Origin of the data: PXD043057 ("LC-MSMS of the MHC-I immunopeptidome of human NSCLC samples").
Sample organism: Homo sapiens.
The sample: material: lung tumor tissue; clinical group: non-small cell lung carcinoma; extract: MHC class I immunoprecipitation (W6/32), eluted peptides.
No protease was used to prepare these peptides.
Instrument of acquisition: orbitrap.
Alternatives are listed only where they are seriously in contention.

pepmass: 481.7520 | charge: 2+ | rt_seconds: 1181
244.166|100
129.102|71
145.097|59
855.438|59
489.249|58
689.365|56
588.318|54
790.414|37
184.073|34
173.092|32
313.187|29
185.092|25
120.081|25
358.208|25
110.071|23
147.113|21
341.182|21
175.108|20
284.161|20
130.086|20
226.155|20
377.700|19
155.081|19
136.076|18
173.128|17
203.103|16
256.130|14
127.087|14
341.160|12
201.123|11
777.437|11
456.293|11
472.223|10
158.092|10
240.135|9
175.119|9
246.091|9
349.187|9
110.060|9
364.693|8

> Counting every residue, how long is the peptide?
9 residues in total.

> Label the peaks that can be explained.
244.166  y2
129.102  y1-H2O
145.097  a2
489.249  y4
689.365  y6
588.318  y5
790.414  y7
173.092  b2
185.092  internal-TT-H2O
358.208  y3
147.113  y1
341.182  y3-NH3
175.108  internal-TT-CO
130.086  y1-NH3
226.155  y2-H2O
155.081  b2-H2O
173.128  internal-TV-CO
203.103  internal-TT
256.130  b3-H2O
201.123  internal-TV
472.223  y4-NH3
246.091  internal-MN

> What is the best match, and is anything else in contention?
#1 ATTTVMNPK (99%)

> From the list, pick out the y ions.
y1, y2, y3, y4, y5, y6 and y7.

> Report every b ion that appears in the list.
b2.

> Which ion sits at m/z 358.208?
The peak at m/z 358.208 is y3: the last 3 residues (NPK), charge 1+.

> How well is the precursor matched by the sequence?
The calculated m/z comes out at 481.7524, for an error of -0.9 ppm.